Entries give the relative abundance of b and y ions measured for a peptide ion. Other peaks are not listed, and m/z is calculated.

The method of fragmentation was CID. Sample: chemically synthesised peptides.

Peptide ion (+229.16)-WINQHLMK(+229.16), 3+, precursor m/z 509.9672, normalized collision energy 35
> (454.7506,100%) <b5++>
> (620.4003,61%) <y3>
> (771.4351,49%) <b4>
> (376.2757,32%) <y1>
> (379.2332,21%) <y4++>
> (576.8129,11%) <b7++>
> (643.3765,10%) <b3>
> (507.3162,8%) <y2>
> (529.3336,6%) <b2>
> (757.4592,6%) <y4>
> (416.2495,3%) <b1>
> (500.2840,3%) <y6++>
> (908.4940,3%) <b5>
> (556.8260,1%) <y7++>

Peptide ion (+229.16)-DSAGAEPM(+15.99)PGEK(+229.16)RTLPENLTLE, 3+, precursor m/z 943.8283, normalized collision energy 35
> (836.4776,100%) <y12++>
> (760.3675,91%) <b6>
> (857.4202,91%) <b7>
> (1035.5587,73%) <y16++>
> (771.9563,55%) <y11++>
> (1004.4556,27%) <b8>
> (1008.0352,27%) <b15++>
> (631.3249,18%) <b5>
> (815.4146,18%) <y7>
> (913.5147,18%) <y14++>
> (1243.1439,18%) <y21++>
> (345.1971,9%) <b1>
> (560.2878,9%) <b4>
> (900.9694,9%) <b13++>

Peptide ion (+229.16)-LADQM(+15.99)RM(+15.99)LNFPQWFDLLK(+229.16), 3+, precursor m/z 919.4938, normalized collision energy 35
> (898.9840,100%) <y12++>
> (529.3184,5%) <b3>
> (602.4438,5%) <y3>
> (1050.6185,4%) <y6>
> (1078.0188,4%) <b15++>
> (1114.5815,4%) <y15++>
> (376.2757,3%) <y1>
> (864.5392,3%) <y5>
> (489.3598,2%) <y2>
> (638.3686,2%) <y8++>
> (717.4708,2%) <y4>
> (741.3757,2%) <b10++>
> (853.9314,2%) <b12++>
> (1191.1028,2%) <b17++>
> (1275.7299,2%) <y8>
> (1020.5053,1%) <b14++>
> (1134.5608,1%) <b16++>
> (1207.6135,1%) <y17++>